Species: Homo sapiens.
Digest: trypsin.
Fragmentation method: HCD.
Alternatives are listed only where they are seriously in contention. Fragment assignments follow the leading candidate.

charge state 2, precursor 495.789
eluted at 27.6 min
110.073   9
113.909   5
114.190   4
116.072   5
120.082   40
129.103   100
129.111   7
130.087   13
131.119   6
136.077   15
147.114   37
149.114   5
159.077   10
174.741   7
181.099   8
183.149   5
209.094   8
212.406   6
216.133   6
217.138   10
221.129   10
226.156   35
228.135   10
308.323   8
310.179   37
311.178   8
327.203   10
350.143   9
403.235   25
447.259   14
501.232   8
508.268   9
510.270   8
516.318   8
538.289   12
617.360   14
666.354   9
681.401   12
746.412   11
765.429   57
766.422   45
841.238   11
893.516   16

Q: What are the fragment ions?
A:
  147.114 y1 +K
  310.179 y2 +Y
  538.289 y4 +VE
  666.354 y5 +Q
  765.429 y6 +V
  893.516 y7 +K
  447.259 y7^2
  226.156 b2 +PK
  681.401 b6
  129.103 y1-H2O
  130.087 y1-NH3
  327.203 internal VQV
  136.077 imm(Y)

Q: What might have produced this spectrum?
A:
1) PKVQVEYK 0.99

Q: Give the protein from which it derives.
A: Heat shock-related 70 kDa protein 2 (HSPA2, P54652), residues 102 to 109; number of other genes with the same peptide: 1.

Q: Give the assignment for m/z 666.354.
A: That peak, m/z 666.354, is y5: the last 5 residues (QVEYK), charge 1+.

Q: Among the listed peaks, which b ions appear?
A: b2 and b6.